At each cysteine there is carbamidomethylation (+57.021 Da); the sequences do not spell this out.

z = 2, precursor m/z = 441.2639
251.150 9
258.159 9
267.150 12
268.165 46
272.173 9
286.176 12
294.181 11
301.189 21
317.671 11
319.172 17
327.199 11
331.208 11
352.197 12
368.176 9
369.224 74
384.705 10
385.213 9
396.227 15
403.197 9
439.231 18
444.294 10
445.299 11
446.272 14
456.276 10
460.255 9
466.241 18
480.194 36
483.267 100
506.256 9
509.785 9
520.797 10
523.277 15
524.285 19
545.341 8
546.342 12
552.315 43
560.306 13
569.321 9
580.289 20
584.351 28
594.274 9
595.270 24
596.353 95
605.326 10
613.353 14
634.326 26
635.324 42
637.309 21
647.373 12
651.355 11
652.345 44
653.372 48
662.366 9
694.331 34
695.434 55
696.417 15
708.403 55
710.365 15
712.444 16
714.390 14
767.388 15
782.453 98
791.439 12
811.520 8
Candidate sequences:
1. VSVINPPR (very high, 99%)
Modifications: none
Formula: C39H68N12O11
Monoisotopic mass: 880.5131 Da
Error: +0.2 ppm
Backbone bonds with an ion: 5 of 7
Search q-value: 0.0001
Observed mass: 880.513 Da
Order not shown by the fragments: S2-V3, P7-R8
Interpreted peaks:
483.267  y4+
782.453  y7+
596.353  y5+
369.224  y3+
268.165  b3-H2O+
466.241  y4-NH3+
286.176  b3+
352.197  y3-NH3+
272.173  y2+

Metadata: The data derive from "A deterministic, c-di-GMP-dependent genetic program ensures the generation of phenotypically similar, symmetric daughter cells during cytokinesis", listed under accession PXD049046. Source species: Myxococcus xanthus. Conditions of this sample: material: cells; treatment: biotin 100 µM and cephalexin 35 µg/ml; time: 4 h; medium: 1% CTT liquid medium; extract: streptavidin enrichment of biotinylated proteins, on-bead tryptic digest. Protein digestion was performed with trypsin. Fragmentation: HCD; instrument: Orbitrap Exploris 480.